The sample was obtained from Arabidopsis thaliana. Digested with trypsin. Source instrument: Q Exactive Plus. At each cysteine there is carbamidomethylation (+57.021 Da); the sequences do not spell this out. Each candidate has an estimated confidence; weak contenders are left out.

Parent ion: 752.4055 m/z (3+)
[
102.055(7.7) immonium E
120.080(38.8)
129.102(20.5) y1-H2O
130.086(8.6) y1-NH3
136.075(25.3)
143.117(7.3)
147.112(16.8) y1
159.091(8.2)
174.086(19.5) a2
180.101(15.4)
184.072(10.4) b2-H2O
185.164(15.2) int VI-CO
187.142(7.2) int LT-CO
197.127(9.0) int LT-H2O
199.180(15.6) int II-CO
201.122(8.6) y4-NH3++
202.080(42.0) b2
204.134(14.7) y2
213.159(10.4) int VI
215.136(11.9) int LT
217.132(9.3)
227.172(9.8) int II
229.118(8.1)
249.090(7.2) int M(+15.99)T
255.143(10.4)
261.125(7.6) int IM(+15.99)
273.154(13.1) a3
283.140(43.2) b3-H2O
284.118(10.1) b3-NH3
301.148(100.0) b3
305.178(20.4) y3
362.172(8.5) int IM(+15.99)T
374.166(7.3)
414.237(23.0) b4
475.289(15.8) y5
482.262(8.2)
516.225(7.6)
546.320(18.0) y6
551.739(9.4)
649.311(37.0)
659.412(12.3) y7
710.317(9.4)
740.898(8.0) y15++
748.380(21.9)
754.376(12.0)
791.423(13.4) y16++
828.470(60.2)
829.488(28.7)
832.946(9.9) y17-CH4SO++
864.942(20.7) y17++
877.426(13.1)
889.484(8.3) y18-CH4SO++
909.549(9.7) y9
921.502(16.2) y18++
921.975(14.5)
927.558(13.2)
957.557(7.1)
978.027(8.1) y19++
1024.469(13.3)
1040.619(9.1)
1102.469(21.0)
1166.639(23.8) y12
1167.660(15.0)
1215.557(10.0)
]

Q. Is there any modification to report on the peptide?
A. Yes, this peptide carries oxidation on M6.

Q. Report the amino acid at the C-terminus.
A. Lysine, written K.

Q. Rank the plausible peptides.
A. NSVIIM(+15.99)TSNLGAEHLLAGLTGK, firm, 99%

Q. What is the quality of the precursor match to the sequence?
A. A theoretical m/z of 752.4070 puts the error at -2.0 ppm.